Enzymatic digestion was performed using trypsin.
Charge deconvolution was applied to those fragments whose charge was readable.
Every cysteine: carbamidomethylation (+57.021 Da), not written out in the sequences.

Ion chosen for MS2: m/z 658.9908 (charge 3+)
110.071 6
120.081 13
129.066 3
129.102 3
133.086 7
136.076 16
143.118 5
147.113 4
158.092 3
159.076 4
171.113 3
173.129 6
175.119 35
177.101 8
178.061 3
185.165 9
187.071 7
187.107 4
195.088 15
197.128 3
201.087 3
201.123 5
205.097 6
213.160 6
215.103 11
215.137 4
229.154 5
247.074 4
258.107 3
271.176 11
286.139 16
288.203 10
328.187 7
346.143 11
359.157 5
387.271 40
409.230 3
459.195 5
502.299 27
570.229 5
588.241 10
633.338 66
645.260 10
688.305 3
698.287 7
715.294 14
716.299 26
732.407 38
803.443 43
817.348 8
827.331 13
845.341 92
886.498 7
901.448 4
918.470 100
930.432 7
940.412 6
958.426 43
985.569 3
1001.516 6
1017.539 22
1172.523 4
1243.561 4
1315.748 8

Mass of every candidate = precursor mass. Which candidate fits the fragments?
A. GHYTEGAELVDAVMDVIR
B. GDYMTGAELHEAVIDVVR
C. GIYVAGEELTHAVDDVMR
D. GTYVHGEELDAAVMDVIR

A
In terms of matched b and y ions, the counts are 18 for A, 1 for B, 2 for C and 10 for D.

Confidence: 99%
Ion assignments:
y8+: 918.470
b8+: 845.341
y5+: 633.338
y7+: 803.443
b9+: 958.426
y3+: 387.271
y6+: 732.407
y1+: 175.119
y4+: 502.299
b7+: 716.299
y9+: 1017.539
Y immonium: 136.076
internal-VDA: 286.139
b2+: 195.088
b8-H2O+: 827.331
internal-VD: 215.103
y2-NH3+: 271.176
internal-VMD: 346.143
b6+: 645.260
y2+: 288.203
b5+: 588.241
internal-LV-CO: 185.165
a8+: 817.348
internal-LVD: 328.187
a9+: 930.432
internal-EG: 187.071
b7-H2O+: 698.287
internal-LV: 213.160
b9-H2O+: 940.412
H immonium: 110.071
b4+: 459.195
internal-AV-CO: 143.118
b5-H2O+: 570.229
internal-TEGA: 359.157
b12+: 1243.561
b11+: 1172.523
internal-MD: 247.074
internal-VD-CO: 187.107
y8-NH3+: 901.448
internal-EG-CO: 159.076
internal-EGA: 258.107
a7+: 688.305
y1-NH3+: 158.092
internal-AV: 171.113
internal-AE: 201.087
internal-GA: 129.066